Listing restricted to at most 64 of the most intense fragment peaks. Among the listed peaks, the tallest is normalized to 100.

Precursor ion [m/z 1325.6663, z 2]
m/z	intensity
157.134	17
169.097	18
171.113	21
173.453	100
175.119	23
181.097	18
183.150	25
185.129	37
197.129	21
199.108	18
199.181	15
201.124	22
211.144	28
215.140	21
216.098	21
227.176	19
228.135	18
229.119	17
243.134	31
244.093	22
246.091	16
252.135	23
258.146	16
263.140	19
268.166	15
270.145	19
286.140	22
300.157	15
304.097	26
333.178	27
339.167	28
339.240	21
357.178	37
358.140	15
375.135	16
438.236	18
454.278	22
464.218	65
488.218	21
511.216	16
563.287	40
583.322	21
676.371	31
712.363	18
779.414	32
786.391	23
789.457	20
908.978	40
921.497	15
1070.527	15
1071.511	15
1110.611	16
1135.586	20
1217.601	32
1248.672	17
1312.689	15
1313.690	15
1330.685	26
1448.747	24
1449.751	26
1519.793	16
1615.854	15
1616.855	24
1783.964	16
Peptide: IAMGDPTASSSAIAELTNMLLVMGEK - 0.90
PTMs: none | Calculated mass: 2649.3064 Da | Share of listed intensity explained: 35% | Cleavages seen: 10 of 25 | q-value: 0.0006 | Protein match: ABC transporter, solute-binding protein (HMPREF0397_0709, D5RBX4)
Fragment assignments: 333.178 y3, 464.218 y4, 563.287 y5, 676.371 y6, 789.457 y7, 1135.586 y10, 1248.672 y11, 1448.747 y13, 185.129 b2, 488.218 b5, 258.146 y2-H2O, 1615.854 y15-NH3, 157.134 a2, 252.135 PTA-H2O internal, 270.145 PTA internal, 304.097 MGD internal, 357.178 PTAS internal, 375.135 AMGD internal, 1449.751 y13 M+1, 1616.855 y15-NH3 M+1

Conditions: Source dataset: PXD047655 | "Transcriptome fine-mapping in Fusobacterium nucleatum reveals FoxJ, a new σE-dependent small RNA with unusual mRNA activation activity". Sample species: Fusobacterium nucleatum subsp. nucleatum ATCC 23726. Conditions of this sample: strain: ATCC 23726; material: cells; genome: NZ_CP028109.1. Digestion enzyme: trypsin. Spectra were acquired by HCD fragmentation; the instrument was Orbitrap Fusion.